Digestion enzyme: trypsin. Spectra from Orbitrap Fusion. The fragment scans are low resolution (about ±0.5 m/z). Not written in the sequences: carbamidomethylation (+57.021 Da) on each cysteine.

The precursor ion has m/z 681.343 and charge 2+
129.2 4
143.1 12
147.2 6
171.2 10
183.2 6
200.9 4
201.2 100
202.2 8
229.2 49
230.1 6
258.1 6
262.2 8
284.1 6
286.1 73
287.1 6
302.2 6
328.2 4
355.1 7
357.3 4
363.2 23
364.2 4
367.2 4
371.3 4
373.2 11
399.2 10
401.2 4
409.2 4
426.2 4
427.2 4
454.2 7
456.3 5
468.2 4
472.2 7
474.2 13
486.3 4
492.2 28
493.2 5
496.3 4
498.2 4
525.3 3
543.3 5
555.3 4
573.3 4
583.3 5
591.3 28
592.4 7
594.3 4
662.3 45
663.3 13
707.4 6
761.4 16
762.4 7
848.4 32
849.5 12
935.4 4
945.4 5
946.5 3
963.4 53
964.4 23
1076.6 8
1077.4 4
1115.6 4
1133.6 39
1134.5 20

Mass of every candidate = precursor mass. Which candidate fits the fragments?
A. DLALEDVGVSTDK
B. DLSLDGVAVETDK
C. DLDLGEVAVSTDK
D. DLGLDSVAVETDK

D (DLGLDSVAVETDK). b and y ions matched to peaks: 5 for A, 10 for B, 6 for C and 14 for D.

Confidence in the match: confident
Annotated peaks: {"147.2": "y1+", "262.2": "y2+", "363.2": "y3+", "492.2": "y4+", "591.3": "y5+", "662.3": "y6+", "761.4": "y7+", "848.4": "y8+", "963.4": "y9+", "1076.6": "y10+", "1133.6": "y11+", "229.2": "b2+", "286.1": "b3+", "399.2": "b4+", "129.2": "y1-H2O+", "474.2": "y4-H2O+", "945.4": "y9-H2O+", "1115.6": "y11-H2O+", "496.3": "b5-H2O+", "583.3": "b6-H2O+", "201.2": "a2+", "258.1": "a3+", "371.3": "a4+", "486.3": "a5+", "364.2": "y3+ isotope", "493.2": "y4+ isotope", "592.4": "y5+ isotope", "663.3": "y6+ isotope", "762.4": "y7+ isotope", "849.5": "y8+ isotope", "964.4": "y9+ isotope", "1077.4": "y10+ isotope", "1134.5": "y11+ isotope"}